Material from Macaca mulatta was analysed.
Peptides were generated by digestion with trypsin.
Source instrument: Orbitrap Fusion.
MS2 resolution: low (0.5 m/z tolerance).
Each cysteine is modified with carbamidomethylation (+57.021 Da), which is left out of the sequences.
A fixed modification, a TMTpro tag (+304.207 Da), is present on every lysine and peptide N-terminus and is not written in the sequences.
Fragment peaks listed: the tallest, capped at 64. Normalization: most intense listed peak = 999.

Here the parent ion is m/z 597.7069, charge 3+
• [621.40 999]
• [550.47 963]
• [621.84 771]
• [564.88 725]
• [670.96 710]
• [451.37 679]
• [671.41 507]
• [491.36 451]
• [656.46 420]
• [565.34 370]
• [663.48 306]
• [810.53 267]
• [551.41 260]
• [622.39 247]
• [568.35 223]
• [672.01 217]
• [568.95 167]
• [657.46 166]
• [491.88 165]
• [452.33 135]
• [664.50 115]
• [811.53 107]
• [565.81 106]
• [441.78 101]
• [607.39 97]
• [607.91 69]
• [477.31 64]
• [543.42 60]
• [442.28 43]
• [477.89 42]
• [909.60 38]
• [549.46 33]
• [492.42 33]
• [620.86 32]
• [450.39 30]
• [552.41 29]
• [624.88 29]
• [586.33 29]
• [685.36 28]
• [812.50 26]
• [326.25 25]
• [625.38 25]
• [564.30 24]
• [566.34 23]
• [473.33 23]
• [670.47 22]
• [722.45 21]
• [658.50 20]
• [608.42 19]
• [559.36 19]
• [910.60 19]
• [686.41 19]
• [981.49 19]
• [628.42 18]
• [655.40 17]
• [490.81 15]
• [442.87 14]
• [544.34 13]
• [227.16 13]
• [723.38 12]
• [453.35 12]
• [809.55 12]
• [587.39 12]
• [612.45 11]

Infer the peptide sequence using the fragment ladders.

The precursor sits at m/z 597.7069 with charge 3+, so the neutral mass is 1790.099 Da.

Start at 19.018 (water plus a proton) and follow the y series from the C-terminus:
y1 451.37: +432.35 = K(+304.21)
y2 550.47: +99.10 = V
y3 663.48: +113.01 = L/I
y4 810.53: +147.05 = F
y5 909.60: +99.07 = V
Beyond the last y ion, up to the whole peptide (MH+): 881.51 = an unresolved gap

b series, reading in from the N-terminus, initial value a proton (1.007):
b2 543.42: +542.41 = a gap that may be H + T, after taking off the terminal +304.21 (this step gives no order)
b3 656.46: +113.04 = L/I

The complement of y 909.60 lies 226.05 from b 656.46: a gap that may be E + P, or L/I + L/I (this step gives no order)

Sequence with mass gaps: [542.41 Da]L[226.05 Da]VFLVK. Mass does not tell L from I, so L stands for either.

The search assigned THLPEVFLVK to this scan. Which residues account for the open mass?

542.41 Da is (tmtpro)-TH, whose residues add up to 542.314.
226.05 Da is PE, whose residues add up to 226.095.
Whole peptide: calculated 1790.095 Da, measured 1790.099.

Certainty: high
Assigned peaks: 451.37 -> y1+ +K, 550.47 -> y2+ +V, 663.48 -> y3+ +L, 810.53 -> y4+ +F, 909.60 -> y5+ +V, 568.35 -> y7++ +PE, 624.88 -> y8++ +L, 543.42 -> b2+ +TH, 656.46 -> b3+ +L, 441.78 -> b5++ +PE, 491.36 -> b6++ +V, 564.88 -> b7++ +F, 621.40 -> b8++ +L, 670.96 -> b9++ +V, 452.33 -> y1+ isotope, 544.34 -> b2+ isotope, 551.41 -> y2+ isotope, 657.46 -> b3+ isotope, 664.50 -> y3+ isotope, 811.53 -> y4+ isotope, 910.60 -> y5+ isotope